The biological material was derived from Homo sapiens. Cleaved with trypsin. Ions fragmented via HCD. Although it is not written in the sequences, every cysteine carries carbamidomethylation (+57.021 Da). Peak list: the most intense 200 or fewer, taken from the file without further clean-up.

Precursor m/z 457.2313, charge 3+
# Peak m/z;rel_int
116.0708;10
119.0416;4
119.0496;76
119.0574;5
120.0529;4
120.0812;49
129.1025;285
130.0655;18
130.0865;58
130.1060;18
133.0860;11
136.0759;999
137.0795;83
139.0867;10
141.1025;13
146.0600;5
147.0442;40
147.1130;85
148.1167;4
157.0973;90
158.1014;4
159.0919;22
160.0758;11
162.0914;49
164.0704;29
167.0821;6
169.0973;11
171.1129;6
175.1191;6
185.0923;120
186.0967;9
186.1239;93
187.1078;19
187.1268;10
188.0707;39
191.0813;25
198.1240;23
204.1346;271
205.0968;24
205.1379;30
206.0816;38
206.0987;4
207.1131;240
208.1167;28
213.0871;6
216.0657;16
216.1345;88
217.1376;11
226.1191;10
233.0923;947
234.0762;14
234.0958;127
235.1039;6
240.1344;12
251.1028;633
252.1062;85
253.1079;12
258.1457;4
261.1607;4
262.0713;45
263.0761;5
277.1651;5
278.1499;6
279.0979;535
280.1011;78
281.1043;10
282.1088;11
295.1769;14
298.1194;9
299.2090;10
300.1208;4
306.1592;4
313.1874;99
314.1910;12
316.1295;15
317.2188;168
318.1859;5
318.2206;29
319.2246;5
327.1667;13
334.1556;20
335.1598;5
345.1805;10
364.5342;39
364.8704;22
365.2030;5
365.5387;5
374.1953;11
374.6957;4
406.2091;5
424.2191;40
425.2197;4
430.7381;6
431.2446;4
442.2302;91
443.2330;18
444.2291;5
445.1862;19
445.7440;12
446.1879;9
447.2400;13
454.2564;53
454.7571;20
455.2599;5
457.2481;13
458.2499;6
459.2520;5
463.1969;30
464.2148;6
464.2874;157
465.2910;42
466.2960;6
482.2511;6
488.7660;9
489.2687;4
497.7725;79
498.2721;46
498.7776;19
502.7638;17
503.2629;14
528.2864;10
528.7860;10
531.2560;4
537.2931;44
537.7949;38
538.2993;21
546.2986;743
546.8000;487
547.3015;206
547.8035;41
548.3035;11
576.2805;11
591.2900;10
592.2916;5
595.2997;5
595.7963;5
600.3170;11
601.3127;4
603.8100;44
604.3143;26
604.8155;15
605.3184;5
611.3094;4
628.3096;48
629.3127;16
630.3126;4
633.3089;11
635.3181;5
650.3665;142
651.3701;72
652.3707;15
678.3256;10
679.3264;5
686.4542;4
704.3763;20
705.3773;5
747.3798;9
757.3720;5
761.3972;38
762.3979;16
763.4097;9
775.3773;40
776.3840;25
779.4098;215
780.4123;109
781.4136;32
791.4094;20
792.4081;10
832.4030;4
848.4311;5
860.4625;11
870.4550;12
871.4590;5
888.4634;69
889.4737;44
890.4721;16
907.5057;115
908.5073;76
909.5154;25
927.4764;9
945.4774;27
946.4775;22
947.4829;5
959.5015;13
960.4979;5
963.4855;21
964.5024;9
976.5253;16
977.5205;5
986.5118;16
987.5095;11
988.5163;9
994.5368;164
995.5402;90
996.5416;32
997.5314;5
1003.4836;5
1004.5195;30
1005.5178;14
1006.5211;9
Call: YDPSKEWFLGK [99%]
Modifications: none
Monoisotopic mass: 1368.6714 Da
Matched intensity: 75%
Backbone bonds with an ion: 10 of 10
Protein match: Beta-1,3-glucosyltransferase (B3GLCT, Q6Y288)
Residues: 149-159
Precursor neutral mass: 1368.672 Da
Stretches of unproven order: none
Ions assigned:
mz,ion
120.0812,immonium F
129.1025,y1-H2O
130.0865,y1-NH3
130.1060,y1-H2O 13C
136.0759,immonium Y
137.0795,immonium Y 13C
147.1130,y1
148.1167,y1 13C
157.0973,int. PS-CO
158.1014,int. PS-CO 13C
159.0919,immonium W
167.0821,int. PS-H2O
171.1129,int. LG
185.0923,int. PS
186.0967,int. PS 13C
186.1239,y2-H2O
187.1078,y2-NH3
187.1268,y2-H2O 13C
198.1240,int. SK-H2O
204.1346,y2
205.1379,y2 13C
213.0871,int. DP
216.1345,int. SK
217.1376,int. SK 13C
240.1344,int. KE-H2O
251.1028,a2
252.1062,a2 13C
253.1079,a2 13C2
258.1457,int. KE
261.1607,int. FL
279.0979,b2
280.1011,b2 13C
281.1043,b2 13C2
282.1088,int. DPS-H2O
295.1769,int. PSK-H2O
298.1194,int. EW-H2O
299.2090,y3-H2O
300.1208,int. DPS
306.1592,int. WF-CO
313.1874,int. PSK
314.1910,int. PSK 13C
316.1295,int. EW
317.2188,y3
318.2206,y3 13C
319.2246,y3 13C2
334.1556,int. WF
335.1598,int. WF 13C
364.5342,y9 3+
364.8704,y9 3+ 13C
365.2030,y9 3+ 13C2
365.5387,y9 3+ 13C3
442.2302,int. PSKE
443.2330,int. PSKE 13C
445.1862,b7-NH3 2+
445.7440,y7-NH3 2+
447.2400,int. WFL
454.2564,y7 2+
454.7571,y7 2+ 13C
455.2599,y7 2+ 13C2
463.1969,int. EWF
464.2874,y4
465.2910,y4 13C
466.2960,y4 13C2
488.7660,y8-H2O 2+
489.2687,y8-H2O 2+ 13C
497.7725,y8 2+
498.2721,y8 2+ 13C
498.7776,y8 2+ 13C2
531.2560,int. SKEW
537.2931,y9-H2O 2+
537.7949,y9-H2O 2+ 13C
538.2993,y9-H2O 2+ 13C2
546.2986,y9 2+
546.8000,y9 2+ 13C
547.3015,y9 2+ 13C2
547.8035,y9 2+ 13C3
576.2805,int. EWFL
591.2900,int. KEWF
592.2916,int. KEWF 13C
595.2997,y10-NH3 2+
595.7963,y10-NH3 2+ 13C
603.8100,y10 2+
604.3143,y10 2+ 13C
604.8155,y10 2+ 13C2
605.3184,y10 2+ 13C3
628.3096,int. PSKEW
629.3127,int. PSKEW 13C
630.3126,int. PSKEW 13C2
650.3665,y5
651.3701,y5 13C
652.3707,y5 13C2
761.3972,y6-H2O
762.3979,y6-H2O 13C
775.3773,int. PSKEWF
776.3840,int. PSKEWF 13C
779.4098,y6
780.4123,y6 13C
781.4136,y6 13C2
907.5057,y7
908.5073,y7 13C
909.5154,y7 13C2
976.5253,y8-H2O
977.5205,y8-H2O 13C
994.5368,y8
995.5402,y8 13C
996.5416,y8 13C2